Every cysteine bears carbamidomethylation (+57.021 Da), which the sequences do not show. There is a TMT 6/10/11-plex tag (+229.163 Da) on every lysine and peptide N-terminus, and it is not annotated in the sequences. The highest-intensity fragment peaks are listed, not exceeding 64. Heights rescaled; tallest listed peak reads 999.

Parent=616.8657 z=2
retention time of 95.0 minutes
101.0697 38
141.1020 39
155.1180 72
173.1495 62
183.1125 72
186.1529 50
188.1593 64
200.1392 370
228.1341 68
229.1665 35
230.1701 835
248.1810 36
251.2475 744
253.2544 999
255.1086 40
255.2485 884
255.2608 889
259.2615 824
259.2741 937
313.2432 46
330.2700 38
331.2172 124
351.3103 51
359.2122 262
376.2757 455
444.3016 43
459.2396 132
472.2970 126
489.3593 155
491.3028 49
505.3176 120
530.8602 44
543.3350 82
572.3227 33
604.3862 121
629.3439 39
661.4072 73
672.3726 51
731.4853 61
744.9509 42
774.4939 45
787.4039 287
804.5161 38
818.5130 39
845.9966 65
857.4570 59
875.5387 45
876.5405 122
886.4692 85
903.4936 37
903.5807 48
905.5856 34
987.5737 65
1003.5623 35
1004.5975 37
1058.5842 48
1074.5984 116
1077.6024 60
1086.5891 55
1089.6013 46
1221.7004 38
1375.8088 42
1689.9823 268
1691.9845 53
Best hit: NDLGLDK
Assignment confidence: 0.90
Elemental formula: C48[13C]8H95N11[15N]2O17
Monoisotopic mass: 1231.7178 Da
Share of listed intensity explained: 17%
Backbone bonds with an ion: 5 of 6
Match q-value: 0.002
Species: Mytilus galloprovincialis
Measured neutral mass: 1231.717 Da
Order not fixed by the main ion series: N1-D2
Fragment assignments: 230.1701 cleaved tag | 376.2757 y1 | 459.2396 b2 | 491.3028 y2 | 572.3227 b3 | 604.3862 y3 | 629.3439 b4 | 661.4072 y4 | 774.4939 y5 | 857.4570 b6
Probably mixed in: EIAEDVKVEK, 3+, precursor 616.38. Ions: 472.2970 b2 | 505.3176 y2 | 543.3350 b3 | 672.3726 b4 | 787.4039 b5 | 886.4692 b6

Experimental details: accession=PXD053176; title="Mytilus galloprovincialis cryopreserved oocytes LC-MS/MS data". Taxonomy: Mytilus galloprovincialis. Sample conditions: material: oocytes; multiplexed conditions: seawater control, DMSO 1.5 M, ethylene glycol 1.5 M, each cryoprotectant with flash freezing or monitored slow freezing; fraction: 3. Digestion enzyme: trypsin. The peptides were measured on LTQ Orbitrap Elite.